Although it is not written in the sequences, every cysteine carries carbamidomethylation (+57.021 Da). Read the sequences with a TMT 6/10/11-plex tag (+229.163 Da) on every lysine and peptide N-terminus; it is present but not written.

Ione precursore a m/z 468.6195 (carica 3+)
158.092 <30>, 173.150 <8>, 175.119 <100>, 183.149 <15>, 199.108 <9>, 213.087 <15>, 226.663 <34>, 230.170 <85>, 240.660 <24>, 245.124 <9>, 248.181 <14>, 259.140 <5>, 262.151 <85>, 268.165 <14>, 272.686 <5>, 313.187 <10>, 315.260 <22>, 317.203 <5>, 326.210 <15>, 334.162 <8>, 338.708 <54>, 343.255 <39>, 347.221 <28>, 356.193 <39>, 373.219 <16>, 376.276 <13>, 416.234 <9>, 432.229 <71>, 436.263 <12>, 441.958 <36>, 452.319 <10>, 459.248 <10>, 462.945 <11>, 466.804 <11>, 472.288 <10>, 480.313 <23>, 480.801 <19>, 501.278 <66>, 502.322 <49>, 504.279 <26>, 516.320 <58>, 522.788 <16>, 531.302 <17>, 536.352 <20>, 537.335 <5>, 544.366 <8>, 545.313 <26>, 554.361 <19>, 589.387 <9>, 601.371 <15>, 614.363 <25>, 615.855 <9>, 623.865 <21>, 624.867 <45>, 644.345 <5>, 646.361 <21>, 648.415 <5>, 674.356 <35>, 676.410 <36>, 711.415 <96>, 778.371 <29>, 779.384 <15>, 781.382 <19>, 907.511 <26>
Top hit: LHGRPLGAPTR (99%)
Monoisotopic mass: 1402.8360 Da
Precursor error: +0.5 ppm
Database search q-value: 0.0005
Protein: Laminin subunit alpha-5 (LAMA5, O15230)
Position in protein: 3496-3506
Neutral mass: 1402.837 Da
Order taken from the database: P9-T10
Matched peaks: y1-NH3 158.09 | y1 175.12 | internal PT 199.11 | cleaved tag 230.17 | b2(2+) 240.66 | y2-NH3 259.14 | internal PLG 268.17 | a1 315.26 | b4-NH3(2+) 338.71 | b1 343.26 | b4(2+) 347.22 | y3-NH3 356.19 | y3 373.22 | a2 452.32 | precursor-NH3(3+) 462.95 | b7-NH3(2+) 472.29 | b2 480.31 | b7(2+) 480.80 | y5 501.28 | b8(2+) 516.32 | y10-NH3(2+) 522.79 | y10(2+) 531.30 | b3 537.34 | y6 614.36 | b4-NH3 676.41 | y7 711.42 | y9-NH3 907.51

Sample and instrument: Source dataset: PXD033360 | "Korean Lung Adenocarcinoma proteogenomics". The biological source of the sample is Homo sapiens. The sample: material: lung tissue; clinical group: never-smoker lung adenocarcinoma without EGFR or ALK alteration; extract: tryptic peptides, high-pH reversed-phase fraction, global proteome; fraction: 7. Proteins were subjected to digestion with trypsin. The measurements used Q Exactive as the mass spectrometer and HCD for fragmentation.